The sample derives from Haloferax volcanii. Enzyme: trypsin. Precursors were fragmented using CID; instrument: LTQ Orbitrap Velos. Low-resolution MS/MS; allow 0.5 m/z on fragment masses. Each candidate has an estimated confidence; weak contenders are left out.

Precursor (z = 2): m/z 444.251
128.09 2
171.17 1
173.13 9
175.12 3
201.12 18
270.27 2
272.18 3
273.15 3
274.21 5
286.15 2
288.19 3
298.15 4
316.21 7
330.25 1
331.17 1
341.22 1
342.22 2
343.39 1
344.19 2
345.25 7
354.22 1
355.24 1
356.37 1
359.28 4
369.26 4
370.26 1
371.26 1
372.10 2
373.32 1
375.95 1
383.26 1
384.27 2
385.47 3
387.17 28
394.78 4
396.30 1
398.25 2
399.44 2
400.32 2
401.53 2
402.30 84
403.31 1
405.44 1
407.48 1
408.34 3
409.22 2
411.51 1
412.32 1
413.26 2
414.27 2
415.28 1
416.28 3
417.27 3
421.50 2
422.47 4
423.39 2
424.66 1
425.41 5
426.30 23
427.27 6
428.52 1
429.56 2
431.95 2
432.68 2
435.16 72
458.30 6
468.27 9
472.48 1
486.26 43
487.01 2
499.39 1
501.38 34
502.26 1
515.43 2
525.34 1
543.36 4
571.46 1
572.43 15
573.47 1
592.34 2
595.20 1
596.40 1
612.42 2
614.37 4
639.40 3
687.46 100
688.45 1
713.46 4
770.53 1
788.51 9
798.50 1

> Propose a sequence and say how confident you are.
#1 VTDAVGAVR (very high)

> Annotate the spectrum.
687.46: y7
402.30: y4
435.16: p-H2O++
486.26: b5
501.38: y5
387.17: b4
201.12: b2
572.43: y6
173.13: a2
468.27: b5-H2O
788.51: y8
345.25: y3
316.21: b3
458.30: a5
274.21: y2
614.37: b7
298.15: b3-H2O
543.36: b6
369.26: b4-H2O
713.46: b8
359.28: a4
394.78: y8++
175.12: y1
288.19: a3
403.31: y4 M+1
370.26: b4-H2O M+1
688.45: y7 M+1
573.47: y6 M+1
502.26: y5 M+1

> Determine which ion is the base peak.
m/z 687.46: y7, the last 7 residues (DAVGAVR), charge 1+.

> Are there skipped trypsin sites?
Missed sites: 0.

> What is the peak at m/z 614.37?
The signal at m/z 614.37 corresponds to b7, namely the first 7 residues (VTDAVGA), charge 1+.